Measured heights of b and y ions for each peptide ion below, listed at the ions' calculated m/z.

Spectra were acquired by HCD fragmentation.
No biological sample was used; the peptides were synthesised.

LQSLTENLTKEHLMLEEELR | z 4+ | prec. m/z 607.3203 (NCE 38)
175.119 ... 63.7 = y1; 242.150 ... 34.2 = b2; 288.203 ... 26.1 = y2; 329.182 ... 6.6 = b3; 417.246 ... 15.9 = y3;
546.288 ... 40.6 = y4; 585.303 ... 27.7 = y9++; 649.824 ... 3.9 = y10++; 675.331 ... 53.4 = y5; 713.872 ... 14.4 = y11++;
764.395 ... 27.2 = y12++; 788.415 ... 68.8 = y6; 820.937 ... 11.6 = y13++; 877.959 ... 16.5 = y14++; 919.455 ... 100.0 = y7;
942.480 ... 6.4 = y15++; 993.004 ... 16.4 = y16++; 1032.539 ... 48.0 = y8; 1169.598 ... 44.9 = y9; 1298.641 ... 18.6 = y10;
1426.736 ... 9.6 = y11

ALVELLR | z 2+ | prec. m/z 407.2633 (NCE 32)
175.119 ... 20.1 = y1; 185.128 ... 33.8 = b2; 284.197 ... 1.8 = b3; 288.203 ... 5.7 = y2; 315.203 ... 1.1 = y5++;
371.745 ... 0.1 = y6++; 401.287 ... 31.4 = y3; 413.239 ... 0.5 = b4; 530.330 ... 65.5 = y4; 629.398 ... 100.0 = y5;
742.482 ... 3.6 = y6

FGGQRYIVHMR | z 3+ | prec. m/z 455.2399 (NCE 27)
175.119 ... 3.2 = y1; 205.097 ... 4.0 = b2; 222.113 ... 4.2 = y3++; 271.647 ... 2.1 = y4++; 273.643 ... 0.4 = b5++;
306.159 ... 3.1 = y2; 355.174 ... 2.4 = b6++; 411.716 ... 1.3 = b7++; 443.218 ... 12.5 = y3; 487.771 ... 1.0 = y7++;
529.780 ... 1.1 = b9++; 542.287 ... 10.0 = y4; 546.278 ... 1.3 = b5; 551.801 ... 1.6 = y8++; 580.311 ... 24.9 = y9++;
595.300 ... 0.5 = b10++; 608.822 ... 100.0 = y10++; 655.371 ... 1.3 = y5; 709.342 ... 3.4 = b6; 818.434 ... 0.7 = y6;
822.426 ... 4.4 = b7; 921.494 ... 1.7 = b8

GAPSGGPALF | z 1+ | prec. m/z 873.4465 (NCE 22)
226.119 ... 0.7 = b3; 279.170 ... 1.2 = y2; 313.151 ... 0.2 = b4; 370.172 ... 0.9 = b5; 427.194 ... 3.4 = b6;
447.260 ... 22.3 = y4; 504.282 ... 7.3 = y5; 561.303 ... 7.5 = y6; 595.283 ... 17.1 = b8; 648.335 ... 1.2 = y7;
708.367 ... 83.6 = b9; 745.388 ... 100.0 = y8; 816.425 ... 0.9 = y9